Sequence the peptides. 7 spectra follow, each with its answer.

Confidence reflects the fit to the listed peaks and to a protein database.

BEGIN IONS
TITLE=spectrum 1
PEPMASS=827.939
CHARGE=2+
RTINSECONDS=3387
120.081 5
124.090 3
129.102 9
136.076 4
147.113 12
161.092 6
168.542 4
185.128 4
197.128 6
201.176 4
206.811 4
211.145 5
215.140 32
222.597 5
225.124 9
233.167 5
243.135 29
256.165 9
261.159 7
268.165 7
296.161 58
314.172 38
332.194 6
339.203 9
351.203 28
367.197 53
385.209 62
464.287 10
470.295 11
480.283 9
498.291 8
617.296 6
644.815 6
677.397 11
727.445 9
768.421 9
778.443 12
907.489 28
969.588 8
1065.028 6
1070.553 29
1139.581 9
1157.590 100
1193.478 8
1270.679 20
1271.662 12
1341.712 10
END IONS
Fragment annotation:
| m/z | ion |
|---|---|
| 120.081 | imm F |
| 129.102 | y1-H2O |
| 136.076 | imm Y |
| 147.113 | y1 |
| 185.128 | internal LA |
| 215.140 | a2 |
| 225.124 | b2-H2O |
| 243.135 | b2 |
| 256.165 | internal LAA |
| 296.161 | b3-H2O |
| 314.172 | b3 |
| 351.203 | y3 |
| 367.197 | b4-H2O |
| 385.209 | b4 |
| 464.287 | y4 |
| 470.295 | a5 |
| 480.283 | b5-H2O |
| 498.291 | b5 |
| 677.397 | y6 |
| 778.443 | y7 |
| 907.489 | y8 |
| 1070.553 | y9 |
| 1139.581 | y10-H2O |
| 1157.590 | y10 |
| 1270.679 | y11 |
| 1341.712 | y12 |
Candidate: ELAAISYETNVLGFK
Reliability: 99%
Monoisotopic mass: 1653.8614 Da
Measured neutral mass: 1653.863 Da
Order taken from the database: E1-L2, N10-V11, G13-F14

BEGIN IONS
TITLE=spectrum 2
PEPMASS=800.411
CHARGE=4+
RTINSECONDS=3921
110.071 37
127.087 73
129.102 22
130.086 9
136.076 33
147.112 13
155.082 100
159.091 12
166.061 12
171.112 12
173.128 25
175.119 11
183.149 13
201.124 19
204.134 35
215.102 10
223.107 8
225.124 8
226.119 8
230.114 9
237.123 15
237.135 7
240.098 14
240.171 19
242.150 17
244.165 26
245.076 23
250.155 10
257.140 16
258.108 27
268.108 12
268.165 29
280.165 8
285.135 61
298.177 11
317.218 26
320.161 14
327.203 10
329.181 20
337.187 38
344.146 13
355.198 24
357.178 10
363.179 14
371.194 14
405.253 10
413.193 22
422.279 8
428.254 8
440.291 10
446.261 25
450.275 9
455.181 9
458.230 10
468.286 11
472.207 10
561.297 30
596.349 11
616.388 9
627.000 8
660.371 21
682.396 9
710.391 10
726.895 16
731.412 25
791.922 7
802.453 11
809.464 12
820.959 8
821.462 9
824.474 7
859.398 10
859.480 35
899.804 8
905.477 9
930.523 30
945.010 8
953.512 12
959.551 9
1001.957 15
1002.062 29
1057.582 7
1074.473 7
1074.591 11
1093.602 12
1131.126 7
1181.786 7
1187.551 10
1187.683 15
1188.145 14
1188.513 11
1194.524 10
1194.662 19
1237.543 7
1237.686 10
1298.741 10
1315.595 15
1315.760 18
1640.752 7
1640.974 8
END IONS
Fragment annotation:
| m/z | ion |
|---|---|
| 110.071 | imm H |
| 127.087 | a2 |
| 129.102 | y1-H2O |
| 130.086 | y1-NH3 |
| 136.076 | imm Y |
| 147.112 | y1 |
| 155.082 | b2 |
| 204.134 | y2 |
| 240.171 | a3 |
| 242.150 | internal AAV |
| 250.155 | b3-H2O |
| 268.165 | b3 |
| 280.165 | internal PLS-H2O |
| 298.177 | internal PLS |
| 317.218 | y3 |
| 327.203 | a4 |
| 329.181 | internal SLQ |
| 337.187 | b4-H2O |
| 344.146 | internal EVD |
| 355.198 | b4 |
| 357.178 | internal QEV |
| 363.179 | internal PQH |
| 371.194 | internal LQE |
| 428.254 | y4-H2O |
| 440.291 | a5 |
| 446.261 | y4 |
| 450.275 | b5-H2O |
| 468.286 | b5 |
| 472.207 | internal QEVD |
Candidate: GPLSLQEVDEQPQHPLHVTYAGAAVDELGK
Reliability: 90%
Monoisotopic mass: 3197.5993 Da
Measured neutral mass: 3197.615 Da
Order taken from the database: G1-P2, Q6-D26

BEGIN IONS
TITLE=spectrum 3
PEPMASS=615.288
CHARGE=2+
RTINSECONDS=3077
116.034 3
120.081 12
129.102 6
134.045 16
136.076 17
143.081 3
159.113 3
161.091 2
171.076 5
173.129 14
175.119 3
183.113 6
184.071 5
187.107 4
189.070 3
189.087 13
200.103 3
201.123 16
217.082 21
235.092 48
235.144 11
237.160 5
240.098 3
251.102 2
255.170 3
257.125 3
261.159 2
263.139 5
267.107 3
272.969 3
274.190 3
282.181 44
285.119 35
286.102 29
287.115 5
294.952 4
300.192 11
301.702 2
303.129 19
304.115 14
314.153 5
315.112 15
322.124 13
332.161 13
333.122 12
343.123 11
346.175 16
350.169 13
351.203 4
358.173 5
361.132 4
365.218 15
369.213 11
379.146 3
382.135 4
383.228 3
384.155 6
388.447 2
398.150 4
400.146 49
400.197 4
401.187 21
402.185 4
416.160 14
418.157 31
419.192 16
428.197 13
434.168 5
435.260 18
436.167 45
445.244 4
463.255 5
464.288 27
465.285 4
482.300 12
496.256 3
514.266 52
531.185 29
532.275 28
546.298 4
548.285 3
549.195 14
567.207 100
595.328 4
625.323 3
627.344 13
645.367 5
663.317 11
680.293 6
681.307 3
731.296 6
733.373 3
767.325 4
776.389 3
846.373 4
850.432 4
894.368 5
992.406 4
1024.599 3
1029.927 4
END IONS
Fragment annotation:
| m/z | ion |
|---|---|
| 116.034 | y1-H2O |
| 134.045 | y1 |
| 136.076 | imm Y |
| 159.113 | internal SV-CO |
| 161.091 | internal ST-CO |
| 171.076 | internal ST-H2O |
| 173.129 | a2 |
| 183.113 | b2-H2O |
| 187.107 | internal SV |
| 189.070 | internal MG |
| 189.087 | internal ST |
| 201.123 | b2 |
| 217.082 | y2-H2O |
| 235.092 | y2 |
| 235.144 | internal VY-CO |
| 251.102 | internal YS |
| 263.139 | internal VY |
| 282.181 | b3-H2O |
| 300.192 | b3 |
| 303.129 | internal GGST |
| 304.115 | y3-H2O |
| 314.153 | internal SIM-H2O |
| 322.124 | y3 |
| 332.161 | internal SIM |
| 333.122 | internal MGGS |
| 350.169 | internal SVY |
| 361.132 | y4-H2O |
| 379.146 | y4 |
| 418.157 | y5-H2O |
| 435.260 | a4 |
| 436.167 | y5 |
| 445.244 | b4-H2O |
| 463.255 | b4 |
| 532.275 | b5-H2O |
| 549.195 | y6-H2O |
| 567.207 | y6 |
| 680.293 | y7 |
| 767.325 | y8 |
Candidate: ISVYSIMGGSTD
Reliability: 99%
Monoisotopic mass: 1228.5646 Da
Measured neutral mass: 1228.561 Da
Order taken from the database: I1-S2

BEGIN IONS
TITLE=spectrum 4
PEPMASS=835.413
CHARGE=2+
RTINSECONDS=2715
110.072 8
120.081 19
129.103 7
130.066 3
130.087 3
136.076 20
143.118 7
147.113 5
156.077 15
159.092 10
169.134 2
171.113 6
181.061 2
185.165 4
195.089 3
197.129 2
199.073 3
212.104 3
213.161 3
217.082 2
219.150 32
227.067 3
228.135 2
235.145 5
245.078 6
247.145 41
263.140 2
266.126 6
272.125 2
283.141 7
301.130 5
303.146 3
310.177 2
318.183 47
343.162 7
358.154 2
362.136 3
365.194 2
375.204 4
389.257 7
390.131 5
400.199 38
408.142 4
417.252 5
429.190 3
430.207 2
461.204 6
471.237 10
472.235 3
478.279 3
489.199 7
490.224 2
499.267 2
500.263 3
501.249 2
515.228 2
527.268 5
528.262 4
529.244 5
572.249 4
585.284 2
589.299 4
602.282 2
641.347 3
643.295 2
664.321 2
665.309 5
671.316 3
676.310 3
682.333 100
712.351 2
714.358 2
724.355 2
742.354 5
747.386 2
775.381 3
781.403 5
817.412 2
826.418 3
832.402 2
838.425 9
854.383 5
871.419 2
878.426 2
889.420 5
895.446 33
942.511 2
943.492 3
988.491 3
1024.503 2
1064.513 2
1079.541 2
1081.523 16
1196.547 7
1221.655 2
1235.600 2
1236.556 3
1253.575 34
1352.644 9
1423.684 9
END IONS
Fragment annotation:
| m/z | ion |
|---|---|
| 110.072 | imm H |
| 120.081 | imm F |
| 143.118 | internal VA-CO |
| 156.077 | y1 |
| 159.092 | imm W |
| 169.134 | internal VP-CO |
| 171.113 | internal VA |
| 197.129 | internal VP |
| 212.104 | internal PN |
| 219.150 | a2 |
| 228.135 | internal AVG |
| 247.145 | b2 |
| 272.125 | internal VGD |
| 283.141 | internal PNA |
| 301.130 | internal WGG |
| 303.146 | y2 |
| 318.183 | b3 |
| 343.162 | internal AVGD |
| 389.257 | a4 |
| 400.199 | y3 |
| 417.252 | b4 |
| 471.237 | y4 |
| 585.284 | y5 |
| 589.299 | b6 |
| 665.309 | y6-NH3 |
| 682.333 | y6 |
| 712.351 | y14²⁺ |
| 747.386 | a7 |
| 775.381 | b7 |
| 781.403 | y7 |
| 832.402 | b8 |
| 838.425 | y8 |
| 871.419 | b9-H2O |
| 878.426 | y9-NH3 |
| 889.420 | b9 |
| 895.446 | y9 |
| 988.491 | b10 |
| 1081.523 | y10 |
| 1196.547 | y11 |
| 1236.556 | y12-NH3 |
| 1253.575 | y12 |
| 1352.644 | y13 |
| 1423.684 | y14 |
Candidate: FVAVGDWGGVPNAPFH
Reliability: 99%
Monoisotopic mass: 1668.8049 Da
Measured neutral mass: 1668.811 Da
Order taken from the database: F1-V2

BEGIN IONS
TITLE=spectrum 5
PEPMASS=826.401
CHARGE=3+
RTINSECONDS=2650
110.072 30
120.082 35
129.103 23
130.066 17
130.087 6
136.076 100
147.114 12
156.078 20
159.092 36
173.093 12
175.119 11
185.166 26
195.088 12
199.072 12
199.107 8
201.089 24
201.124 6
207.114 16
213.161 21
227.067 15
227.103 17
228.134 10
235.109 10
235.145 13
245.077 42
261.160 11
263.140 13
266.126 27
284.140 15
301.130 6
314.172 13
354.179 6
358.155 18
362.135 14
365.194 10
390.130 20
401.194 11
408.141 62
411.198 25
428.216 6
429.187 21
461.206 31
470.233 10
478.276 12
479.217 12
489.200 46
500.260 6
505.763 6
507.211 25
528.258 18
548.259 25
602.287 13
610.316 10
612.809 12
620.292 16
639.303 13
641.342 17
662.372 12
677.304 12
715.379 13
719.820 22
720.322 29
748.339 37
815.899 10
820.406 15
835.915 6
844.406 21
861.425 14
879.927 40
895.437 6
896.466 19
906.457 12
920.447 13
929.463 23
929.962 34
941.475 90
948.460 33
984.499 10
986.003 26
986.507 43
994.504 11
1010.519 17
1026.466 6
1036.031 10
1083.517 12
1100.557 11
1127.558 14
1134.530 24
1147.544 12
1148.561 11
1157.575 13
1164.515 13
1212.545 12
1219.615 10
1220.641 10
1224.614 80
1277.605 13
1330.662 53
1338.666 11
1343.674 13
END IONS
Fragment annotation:
| m/z | ion |
|---|---|
| 110.072 | imm H |
| 136.076 | imm Y |
| 156.078 | y1 |
| 159.092 | imm W |
| 173.093 | internal AE-CO |
| 185.166 | internal VL-CO |
| 195.088 | internal GH |
| 199.107 | internal PT |
| 201.089 | internal AE |
| 201.124 | internal SI |
| 213.161 | internal VL |
| 227.067 | b2-H2O |
| 228.134 | internal VAG |
| 235.145 | internal YV-CO |
| 245.077 | b2 |
| 263.140 | internal YV |
| 266.126 | internal AGH |
| 301.130 | internal HY |
| 314.172 | internal IAE |
| 354.179 | y3 |
| 358.155 | internal GHY |
| 365.194 | internal VAGH |
| 390.130 | b3-H2O |
| 408.141 | b3 |
| 411.198 | y4 |
| 429.187 | internal AGHY |
| 479.217 | a4 |
| 489.200 | b4-H2O |
| 507.211 | b4 |
| 548.259 | y5 |
| 602.287 | b5-H2O |
| 620.292 | b5 |
| 677.304 | y6 |
| 748.339 | y7 |
| 815.899 | y14²⁺ |
| 820.406 | p-H2O³⁺ |
| 844.406 | y15²⁺ |
| 861.425 | y8 |
| 879.927 | y16²⁺ |
| 920.447 | y17-H2O²⁺ |
| 929.463 | y17²⁺ |
| 929.962 | y17²⁺ isotope |
| 948.460 | y9 |
| 986.003 | y18²⁺ |
| 986.507 | y18²⁺ isotope |
| 1134.530 | y10 |
| 1147.544 | b10 |
| 1330.662 | y12 |
| 1343.674 | b12 |
Candidate: EDYVLVAGHYPVWSIAEHGPTH
Reliability: 99%
Monoisotopic mass: 2476.1812 Da
Measured neutral mass: 2476.181 Da
Order taken from the database: E1-D2, H9-Y10, P11-V12, P20-T21

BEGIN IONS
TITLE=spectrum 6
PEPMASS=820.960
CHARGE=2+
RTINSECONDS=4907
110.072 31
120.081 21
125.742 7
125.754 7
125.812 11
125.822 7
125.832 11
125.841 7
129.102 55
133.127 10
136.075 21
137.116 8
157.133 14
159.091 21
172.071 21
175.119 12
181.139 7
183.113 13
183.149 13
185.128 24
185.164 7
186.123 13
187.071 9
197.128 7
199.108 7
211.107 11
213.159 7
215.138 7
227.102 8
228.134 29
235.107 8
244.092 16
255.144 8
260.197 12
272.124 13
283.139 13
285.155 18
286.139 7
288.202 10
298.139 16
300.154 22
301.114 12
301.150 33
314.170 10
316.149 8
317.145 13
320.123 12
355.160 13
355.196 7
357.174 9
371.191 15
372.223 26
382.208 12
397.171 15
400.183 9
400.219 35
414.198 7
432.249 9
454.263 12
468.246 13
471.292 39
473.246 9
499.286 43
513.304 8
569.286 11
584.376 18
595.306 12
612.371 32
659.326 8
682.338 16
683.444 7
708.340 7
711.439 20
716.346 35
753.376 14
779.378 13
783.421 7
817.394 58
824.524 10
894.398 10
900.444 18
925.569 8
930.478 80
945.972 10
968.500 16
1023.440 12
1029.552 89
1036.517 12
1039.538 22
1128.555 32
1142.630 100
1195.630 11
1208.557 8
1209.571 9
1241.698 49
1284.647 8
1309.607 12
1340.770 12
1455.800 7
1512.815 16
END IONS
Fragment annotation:
| m/z | ion |
|---|---|
| 159.091 | imm W |
| 185.164 | internal VI-CO |
| 186.123 | b2 |
| 197.128 | internal LT-H2O |
| 213.159 | internal VI |
| 215.138 | internal LT |
| 272.124 | internal GDV |
| 283.139 | b3-H2O |
| 301.150 | b3 |
| 314.170 | internal DVV |
| 317.145 | y4 |
| 371.191 | internal GDVV |
| 372.223 | a4 |
| 382.208 | b4-H2O |
| 400.219 | b4 |
| 471.292 | a5 |
| 473.246 | y5 |
| 499.286 | b5 |
| 584.376 | a6 |
| 612.371 | b6 |
| 659.326 | y6 |
| 683.444 | a7 |
| 711.439 | b7 |
| 716.346 | y7 |
| 817.394 | y8 |
| 824.524 | b8 |
| 925.569 | b9 |
| 930.478 | y9 |
| 1029.552 | y10 |
| 1142.630 | y11 |
| 1241.698 | y12 |
| 1340.770 | y13 |
| 1455.800 | y14 |
| 1512.815 | y15 |
Candidate: KGDVVIVLTGWRPGSG
Reliability: 99%
Monoisotopic mass: 1639.9046 Da
Measured neutral mass: 1639.905 Da
Order taken from the database: P13-G16

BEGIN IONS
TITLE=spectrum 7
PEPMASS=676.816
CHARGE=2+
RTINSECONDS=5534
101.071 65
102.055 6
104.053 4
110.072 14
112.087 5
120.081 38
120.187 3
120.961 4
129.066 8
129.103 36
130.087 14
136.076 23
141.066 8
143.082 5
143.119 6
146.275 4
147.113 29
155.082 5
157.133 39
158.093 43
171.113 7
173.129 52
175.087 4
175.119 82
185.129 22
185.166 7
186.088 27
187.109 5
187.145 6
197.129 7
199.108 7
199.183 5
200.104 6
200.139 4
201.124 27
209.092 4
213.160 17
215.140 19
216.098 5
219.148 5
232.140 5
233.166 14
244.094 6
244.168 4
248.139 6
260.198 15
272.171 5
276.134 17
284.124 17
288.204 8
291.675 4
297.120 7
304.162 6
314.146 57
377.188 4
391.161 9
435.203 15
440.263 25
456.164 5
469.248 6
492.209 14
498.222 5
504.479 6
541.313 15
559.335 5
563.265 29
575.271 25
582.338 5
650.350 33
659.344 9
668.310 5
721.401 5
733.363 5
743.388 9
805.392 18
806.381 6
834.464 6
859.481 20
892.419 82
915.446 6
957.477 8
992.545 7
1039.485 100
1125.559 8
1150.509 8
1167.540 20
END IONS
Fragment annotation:
| m/z | ion |
|---|---|
| 101.071 | imm Q |
| 102.055 | imm E |
| 104.053 | imm M |
| 112.087 | imm R-NH3 |
| 120.081 | imm F |
| 158.093 | a2 |
| 175.119 | y1 |
| 186.088 | b2 |
| 200.104 | internal AQ |
| 248.139 | internal QF-CO |
| 276.134 | internal QF |
| 297.120 | b3-NH3 |
| 304.162 | y2 |
| 314.146 | b3 |
| 435.203 | y3 |
| 492.209 | internal QFSE |
| 563.265 | y4 |
| 575.271 | y9-H2O²⁺ |
| 668.310 | p-NH3²⁺ |
| 805.392 | y6 |
| 892.419 | y7 |
| 1039.485 | y8 |
| 1150.509 | y9-NH3 |
| 1167.540 | y9 |
Candidate: NAQFSEIQMER
Reliability: 99%
Monoisotopic mass: 1351.6190 Da
Measured neutral mass: 1351.617 Da
Order taken from the database: N1-A2, E6-I7

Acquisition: Organism(s): Homo sapiens. Dissociation method: HCD.